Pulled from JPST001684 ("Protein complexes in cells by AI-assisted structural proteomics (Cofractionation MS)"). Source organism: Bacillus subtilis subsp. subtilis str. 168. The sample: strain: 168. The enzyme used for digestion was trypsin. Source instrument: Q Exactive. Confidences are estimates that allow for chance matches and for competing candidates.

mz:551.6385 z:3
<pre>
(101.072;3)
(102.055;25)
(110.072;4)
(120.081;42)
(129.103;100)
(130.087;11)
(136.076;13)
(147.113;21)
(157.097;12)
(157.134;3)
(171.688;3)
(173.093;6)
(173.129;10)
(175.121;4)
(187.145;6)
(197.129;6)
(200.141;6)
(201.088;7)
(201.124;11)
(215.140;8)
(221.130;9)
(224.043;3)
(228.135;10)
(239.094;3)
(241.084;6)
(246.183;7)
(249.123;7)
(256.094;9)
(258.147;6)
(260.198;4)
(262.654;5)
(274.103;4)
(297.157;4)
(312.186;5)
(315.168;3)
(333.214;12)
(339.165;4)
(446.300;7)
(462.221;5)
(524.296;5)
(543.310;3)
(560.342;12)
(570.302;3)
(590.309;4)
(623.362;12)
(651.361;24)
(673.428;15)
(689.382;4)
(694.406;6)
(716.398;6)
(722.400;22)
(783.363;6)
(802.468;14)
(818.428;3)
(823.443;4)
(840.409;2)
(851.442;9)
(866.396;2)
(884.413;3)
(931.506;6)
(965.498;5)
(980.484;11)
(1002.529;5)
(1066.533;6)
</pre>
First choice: FRTFVAEELNLSVK
Certainty: 99%
Other contenders: none
Elemental formula: C76H121N19O22
Theoretical neutral mass: 1651.8934 Da
Precursor error: +0.2 ppm
Share of listed intensity explained: 60%
Bonds covered: 9 of 13
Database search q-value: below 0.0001
Protein: Malate dehydrogenase (mdh, P49814)
Precursor neutral mass: 1651.894 Da
Fragment ions:
<pre>
(101.072;3) = ?
(102.055;25) = imm. E
(110.072;4) = ?
(120.081;42) = imm. F
(129.103;100) = y(1)-H2O
(130.087;11) = y(1)-NH3
(136.076;13) = ?
(147.113;21) = y(1)
(157.097;12) = ?
(157.134;3) = ?
(171.688;3) = ?
(173.093;6) = ?
(173.129;10) = ?
(175.121;4) = ?
(187.145;6) = ?
(197.129;6) = ?
(200.141;6) = ?
(201.088;7) = ?
(201.124;11) = ?
(215.140;8) = y(4)-NH3++
(221.130;9) = ?
(224.043;3) = ?
(228.135;10) = ?
(239.094;3) = ?
(241.084;6) = ?
(246.183;7) = y(2)
(249.123;7) = ?
(256.094;9) = ?
(258.147;6) = ?
(260.198;4) = ?
(262.654;5) = ?
(274.103;4) = ?
(297.157;4) = internal NLS-H2O
(312.186;5) = ?
(315.168;3) = internal NLS
(333.214;12) = y(3)
(339.165;4) = ?
(446.300;7) = y(4)
(462.221;5) = ?
(524.296;5) = ?
(543.310;3) = y(5)-NH3
(560.342;12) = y(5)
(570.302;3) = ?
(590.309;4) = ?
(623.362;12) = ?
(651.361;24) = b(5)
(673.428;15) = y(6)
(689.382;4) = ?
(694.406;6) = a(6)
(716.398;6) = ?
(722.400;22) = b(6)
(783.363;6) = ?
(802.468;14) = y(7)
(818.428;3) = ?
(823.443;4) = a(7)
(840.409;2) = ?
(851.442;9) = b(7)
(866.396;2) = ?
(884.413;3) = ?
(931.506;6) = y(8)
(965.498;5) = ?
(980.484;11) = b(8)
(1002.529;5) = ?
(1066.533;6) = ?
</pre>